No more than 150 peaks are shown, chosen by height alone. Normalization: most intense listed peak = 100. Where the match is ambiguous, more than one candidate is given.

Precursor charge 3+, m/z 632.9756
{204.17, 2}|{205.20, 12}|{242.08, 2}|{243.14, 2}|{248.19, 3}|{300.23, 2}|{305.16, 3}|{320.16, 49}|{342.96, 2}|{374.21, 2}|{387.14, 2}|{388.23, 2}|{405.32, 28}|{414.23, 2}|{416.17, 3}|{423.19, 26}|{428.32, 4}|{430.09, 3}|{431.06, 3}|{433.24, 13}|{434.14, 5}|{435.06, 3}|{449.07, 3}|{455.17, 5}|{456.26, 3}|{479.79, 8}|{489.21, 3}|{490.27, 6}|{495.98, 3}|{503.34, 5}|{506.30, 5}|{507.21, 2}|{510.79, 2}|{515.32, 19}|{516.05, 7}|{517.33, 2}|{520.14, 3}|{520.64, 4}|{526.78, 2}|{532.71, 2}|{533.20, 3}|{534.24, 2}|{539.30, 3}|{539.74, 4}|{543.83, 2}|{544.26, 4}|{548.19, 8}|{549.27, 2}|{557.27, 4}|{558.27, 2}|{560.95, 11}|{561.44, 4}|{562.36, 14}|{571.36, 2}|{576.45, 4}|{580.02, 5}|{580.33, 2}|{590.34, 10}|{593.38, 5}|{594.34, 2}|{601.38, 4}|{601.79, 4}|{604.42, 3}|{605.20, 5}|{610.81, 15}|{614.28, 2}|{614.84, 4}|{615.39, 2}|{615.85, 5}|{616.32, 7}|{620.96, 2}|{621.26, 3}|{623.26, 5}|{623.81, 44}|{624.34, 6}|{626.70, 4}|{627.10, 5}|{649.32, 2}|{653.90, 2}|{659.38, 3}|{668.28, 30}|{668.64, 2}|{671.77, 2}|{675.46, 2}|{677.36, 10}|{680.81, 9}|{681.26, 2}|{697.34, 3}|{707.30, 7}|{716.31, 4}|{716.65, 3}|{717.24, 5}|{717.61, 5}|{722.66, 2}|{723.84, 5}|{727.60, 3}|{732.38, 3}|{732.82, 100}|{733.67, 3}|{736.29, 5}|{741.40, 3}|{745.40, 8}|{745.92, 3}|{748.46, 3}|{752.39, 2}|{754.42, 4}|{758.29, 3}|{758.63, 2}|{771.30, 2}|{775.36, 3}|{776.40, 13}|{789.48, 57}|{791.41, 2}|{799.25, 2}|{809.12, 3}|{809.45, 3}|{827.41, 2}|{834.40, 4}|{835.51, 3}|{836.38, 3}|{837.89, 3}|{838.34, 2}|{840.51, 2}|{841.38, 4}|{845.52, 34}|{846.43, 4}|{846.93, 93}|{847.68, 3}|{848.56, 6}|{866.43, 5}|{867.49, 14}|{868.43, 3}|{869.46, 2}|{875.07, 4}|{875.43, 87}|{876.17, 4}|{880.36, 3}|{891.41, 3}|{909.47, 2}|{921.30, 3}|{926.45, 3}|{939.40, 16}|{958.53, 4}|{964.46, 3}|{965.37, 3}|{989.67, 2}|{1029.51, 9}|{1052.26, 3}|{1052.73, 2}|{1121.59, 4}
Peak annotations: y2 +GK at 204.17; y5 +KET at 562.36; y7 +AD at 748.46; y8 +P at 845.52; y8^2+ at 423.19; y9 +L at 958.53; y9^2+ at 479.79; y10 +Y at 1121.59; y14^2+ at 789.48; y15^2+ +D at 846.93; y16^2+ +G at 875.43; b2 +FG at 205.20; b3 +D at 320.16; b4 +I at 433.24; b7 +EDV at 776.40; b8 +Y at 939.40; a4 at 405.32; b11^2+ or y11^2+ at 610.81; b12^2+ or y12^2+ at 668.28; y6 or b6 at 677.36; y13^2+ or b13^2+ at 732.82; b4 13C at 434.14; y8 13C at 846.43
Candidate sequences:
#1 FGDIEDVYLPADKETGK	0.99
Formula: C85H129N19O30 | Calculated mass: 1895.9153 Da | Explained intensity: 55% | Precursor neutral mass: 1895.905 Da | Order not fixed by the main ion series: E5-V7, A11-D12, K13-T15, G16-K17

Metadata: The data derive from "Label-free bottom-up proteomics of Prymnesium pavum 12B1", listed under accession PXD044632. The specimen is from Prymnesium parvum. Peptides were produced with trypsin as the protease. For these measurements the instrument was Orbitrap Fusion and fragmentation was done by CID. MS2 resolution: low (0.5 m/z tolerance).